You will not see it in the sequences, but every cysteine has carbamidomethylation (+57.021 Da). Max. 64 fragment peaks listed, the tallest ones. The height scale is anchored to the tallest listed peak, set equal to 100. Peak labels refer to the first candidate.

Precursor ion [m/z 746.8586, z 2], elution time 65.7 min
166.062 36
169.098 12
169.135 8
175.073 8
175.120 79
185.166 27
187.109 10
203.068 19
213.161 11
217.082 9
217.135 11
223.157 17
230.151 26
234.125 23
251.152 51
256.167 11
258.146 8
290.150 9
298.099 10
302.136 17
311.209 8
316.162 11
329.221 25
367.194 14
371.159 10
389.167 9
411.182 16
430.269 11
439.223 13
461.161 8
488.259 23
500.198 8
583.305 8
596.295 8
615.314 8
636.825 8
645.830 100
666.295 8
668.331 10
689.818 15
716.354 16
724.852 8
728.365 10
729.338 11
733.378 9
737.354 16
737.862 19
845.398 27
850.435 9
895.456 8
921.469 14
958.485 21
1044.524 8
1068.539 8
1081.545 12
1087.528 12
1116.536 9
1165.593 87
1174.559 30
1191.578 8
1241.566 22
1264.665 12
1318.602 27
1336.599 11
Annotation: 175.120 = y1 | 290.150 = y2 | 733.378 = y5 | 488.259 = y7²⁺ | 1191.578 = y9 | 596.295 = y9²⁺ | 645.830 = y10²⁺ | 203.068 = b2 | 302.136 = b3 | 389.167 = b4 | 1318.602 = b11 | 716.354 = y5-NH3 | 845.398 = y6-NH3 | 958.485 = y7-NH3 | 1087.528 = y8-NH3 | 1174.559 = y9-NH3 | 636.825 = y10-H2O²⁺ | 371.159 = b4-H2O | 500.198 = b5-H2O | 175.073 = a2 | 737.862 = prec-H2O²⁺ | 169.098 = int VS-H2O | 187.109 = int VS | 217.082 = int SE
Top candidate: SDVSELETWRDR (99%)
Mods: none | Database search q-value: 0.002

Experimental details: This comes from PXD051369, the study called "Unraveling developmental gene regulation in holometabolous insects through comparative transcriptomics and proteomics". Species of origin: Bombyx mori. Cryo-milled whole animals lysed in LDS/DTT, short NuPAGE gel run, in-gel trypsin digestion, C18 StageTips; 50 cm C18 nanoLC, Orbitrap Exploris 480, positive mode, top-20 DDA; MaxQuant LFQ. Sample details: material: whole animal; time: egg, freshly laid (white); stage: egg. The digestion used trypsin. Fragment spectra were generated by HCD and measured on Orbitrap Exploris 480.